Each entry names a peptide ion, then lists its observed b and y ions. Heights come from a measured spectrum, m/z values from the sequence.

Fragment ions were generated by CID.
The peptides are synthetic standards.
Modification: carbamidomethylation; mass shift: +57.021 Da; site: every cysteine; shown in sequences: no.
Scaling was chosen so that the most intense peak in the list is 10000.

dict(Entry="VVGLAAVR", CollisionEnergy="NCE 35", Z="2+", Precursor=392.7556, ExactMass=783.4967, productMz=[175.119,199.144,256.166,274.187,343.221,345.224,369.250,416.262,440.287,511.324,529.346,586.367,610.392,685.436], int=[400,3101,500,200,200,800,1200,2400,600,200,600,10000,200,200], ann=["y1+","b2+","b3+","y2+","y7++","y3+","b4+","y4+","b5+","b6+","y5+","y6+","b7+","y7+"])

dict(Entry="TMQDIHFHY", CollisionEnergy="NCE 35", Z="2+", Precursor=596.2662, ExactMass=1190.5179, productMz=[182.081,233.095,302.137,319.140,358.679,361.154,363.666,416.193,437.200,466.208,476.181,480.222,505.729,545.742,589.265,603.267,716.352,726.324,831.378,873.392,959.437,1010.451], int=[800,1300,600,1801,200,500,100,300,200,3201,1899,5698,10000,3201,600,1899,2200,2500,4800,1100,6699,1000], ann=["y1+","b2+","y4++","y2+","y5++","b3+","b6++","y6++","b7++","y3+","b4+","y7++","b8++","y8++","b5+","y4+","y5+","b6+","y6+","b7+","y7+","b8+"])

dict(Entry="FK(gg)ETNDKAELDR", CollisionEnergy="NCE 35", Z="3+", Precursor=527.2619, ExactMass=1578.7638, productMz=[175.119,195.610,290.146,302.158,366.206,390.214,403.230,423.719,480.741,489.238,519.256,531.265,532.273,589.278,595.786,603.310,620.304,645.820,703.333,716.855,731.405,734.347,846.432,849.374], int=[700,100,200,100,900,1300,900,500,1400,5298,1300,300,700,400,10000,3401,200,200,1100,3000,400,1100,200,600], ann=["y1+","b2++","y2+","y5++","y6++","b2+","y3+","y7++","y8++","b7++","b3+","y9++","y4+","b9++","y10++","y5+","b4+","b10++","b11++","y11++","y6+","b5+","y7+","b6+"])

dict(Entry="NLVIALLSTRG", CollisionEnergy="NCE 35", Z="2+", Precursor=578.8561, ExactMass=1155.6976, productMz=[232.140,327.203,333.188,420.220,440.287,465.293,511.324,521.835,533.304,541.340,624.408,646.388,717.425,737.492,824.524,830.509,925.572], int=[200,600,800,1899,600,200,600,200,4800,10000,500,700,1200,1400,500,600,100], ann=["y2+","b3+","y3+","y4+","b4+","y9++","b5+","y10++","y5+","b10++","b6+","y6+","y7+","b7+","b8+","y8+","b9+"])

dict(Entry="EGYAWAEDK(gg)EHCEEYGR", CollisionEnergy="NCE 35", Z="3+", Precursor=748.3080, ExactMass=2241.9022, productMz=[350.135,395.204,421.172,475.693,524.246,540.214,607.251,661.283,678.288,718.797,783.318,813.320,818.836,911.876,947.395,950.378,1028.926], int=[200,200,200,300,100,100,200,1400,100,800,1500,200,10000,2400,1899,100,200], ann=["b3+","y3+","b4+","y7++","y4+","y8++","b5+","y9++","b6+","y10++","y11++","y6+","y12++","y13++","y14++","y7+","y15++"])

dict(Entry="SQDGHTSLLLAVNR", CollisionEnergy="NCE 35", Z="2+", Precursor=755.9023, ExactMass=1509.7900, productMz=[289.162,331.125,388.146,459.267,470.230,525.205,526.772,562.333,572.352,590.844,611.825,626.253,648.357,668.846,685.436,712.386,713.285,798.520,826.369,885.552,939.453,986.599,1052.537,1123.574,1180.680,1222.643,1295.707,1336.686], int=[1700,200,2800,6499,100,3401,700,1400,5000,2000,300,3301,3999,400,5898,1000,1801,3101,1801,8599,3101,10000,3999,3899,900,2500,1500,700], ann=["y2+","b3+","b4+","y4+","b9++","b5+","b10++","y10++","y5+","y11++","b12++","b6+","y12++","b13++","y6+","y13++","b7+","y7+","b8+","y8+","b9+","y9+","b10+","b11+","y11+","b12+","y12+","b13+"])

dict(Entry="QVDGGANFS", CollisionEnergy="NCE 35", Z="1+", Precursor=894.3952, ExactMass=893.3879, productMz=[367.161,457.204,528.241,552.241,642.284,667.268,789.353], int=[400,800,1600,1200,3201,4399,10000], ann=["y3+","b5+","b6+","y6+","b7+","y7+","b8+"])

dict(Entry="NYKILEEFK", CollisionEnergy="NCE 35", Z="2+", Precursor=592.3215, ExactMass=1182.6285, productMz=[276.637,278.114,294.181,389.721,406.208,423.224,445.735,453.768,519.293,535.300,552.266,632.377,665.350,761.419,778.435,890.462,906.529,1037.530,1069.593], int=[500,1200,5601,1200,1400,2400,500,2900,3101,2400,2100,1100,6602,2300,10000,5000,7402,900,100], ann=["y4++","b2+","y2+","y6++","b3+","y3+","b7++","y7++","b4+","y8++","y4+","b5+","y5+","b6+","y6+","b7+","y7+","b8+","y8+"])